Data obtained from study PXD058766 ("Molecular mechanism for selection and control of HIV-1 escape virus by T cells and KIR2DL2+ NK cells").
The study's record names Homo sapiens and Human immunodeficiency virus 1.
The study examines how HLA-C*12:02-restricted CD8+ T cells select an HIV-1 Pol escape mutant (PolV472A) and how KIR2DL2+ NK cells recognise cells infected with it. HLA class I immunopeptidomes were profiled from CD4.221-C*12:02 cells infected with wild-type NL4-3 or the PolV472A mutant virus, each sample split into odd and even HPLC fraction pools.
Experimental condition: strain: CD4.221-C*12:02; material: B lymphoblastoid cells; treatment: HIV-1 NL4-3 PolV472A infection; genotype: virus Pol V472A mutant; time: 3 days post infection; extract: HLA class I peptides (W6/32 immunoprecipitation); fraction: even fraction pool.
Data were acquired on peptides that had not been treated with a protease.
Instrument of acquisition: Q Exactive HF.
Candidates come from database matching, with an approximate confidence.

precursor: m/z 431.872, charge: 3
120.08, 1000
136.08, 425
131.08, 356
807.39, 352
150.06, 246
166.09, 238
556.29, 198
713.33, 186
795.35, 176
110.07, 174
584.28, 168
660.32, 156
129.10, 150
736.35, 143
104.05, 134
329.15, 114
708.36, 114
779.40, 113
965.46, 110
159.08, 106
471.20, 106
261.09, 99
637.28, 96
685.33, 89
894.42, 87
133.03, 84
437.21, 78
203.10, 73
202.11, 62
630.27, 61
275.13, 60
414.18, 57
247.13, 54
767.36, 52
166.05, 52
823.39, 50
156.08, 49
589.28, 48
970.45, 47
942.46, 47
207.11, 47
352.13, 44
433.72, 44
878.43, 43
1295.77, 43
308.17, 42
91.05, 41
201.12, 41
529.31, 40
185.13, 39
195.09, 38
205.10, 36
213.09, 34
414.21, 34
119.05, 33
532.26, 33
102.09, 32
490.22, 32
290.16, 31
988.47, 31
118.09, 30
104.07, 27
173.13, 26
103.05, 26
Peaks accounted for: [(110.07, "imm(H)"), (120.08, "imm(F)"), (131.08, "a2"), (136.08, "imm(Y)"), (159.08, "b2"), (166.09, "y1"), (205.10, "internal FG"), (247.13, "internal HH-CO"), (275.13, "internal HH"), (308.17, "internal HVA"), (329.15, "y2"), (767.36, "a8"), (795.35, "b8"), (894.42, "b9"), (965.46, "b10"), (970.45, "y9-H2O"), (988.47, "y9")]
Candidate: SAFGASHHVAYF
Chance of being right: 99%
Chemical formula: C61H80N16O16
Intensity explained: 45%
Bonds covered: 6 of 11
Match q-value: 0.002
Organism: Homo sapiens
Residues whose order the peaks leave open: S1-A2, G4-H8